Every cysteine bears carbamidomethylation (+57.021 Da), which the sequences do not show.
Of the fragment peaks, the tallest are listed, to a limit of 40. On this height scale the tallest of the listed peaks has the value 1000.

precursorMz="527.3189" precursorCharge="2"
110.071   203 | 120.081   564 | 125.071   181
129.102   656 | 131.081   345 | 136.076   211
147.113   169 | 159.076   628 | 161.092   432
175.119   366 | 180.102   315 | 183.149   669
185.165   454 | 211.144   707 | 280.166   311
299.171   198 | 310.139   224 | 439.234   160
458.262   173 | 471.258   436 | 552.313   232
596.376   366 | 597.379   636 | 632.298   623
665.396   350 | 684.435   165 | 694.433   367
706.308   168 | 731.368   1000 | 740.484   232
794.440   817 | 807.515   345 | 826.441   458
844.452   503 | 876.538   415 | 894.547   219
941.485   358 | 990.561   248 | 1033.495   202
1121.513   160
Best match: SAVKPIPLSAA, probability 90%
Formula: C48H84N12O14 | Calculated monoisotopic mass: 1052.6230 Da | Bonds covered: 3 of 10 | Measured neutral mass: 1052.623 Da
Fragment annotation:
131.081 → a2
159.076 → b2
161.092 → y2
458.262 → y5
596.376 → b6

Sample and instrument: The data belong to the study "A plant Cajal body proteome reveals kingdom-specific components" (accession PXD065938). Sample organism: Nicotiana benthamiana. Recorded for this sample: material: leaf nuclear fractions and isolated Cajal bodies; extract: fluorescence-activated sorted nuclei and particles, crosslink reversed; method: label-free, Orbitrap Exploris 480, top20 HCD; pooled peak list. Enzyme used for proteolysis: trypsin. Note that fragments of known charge are reported as if singly charged.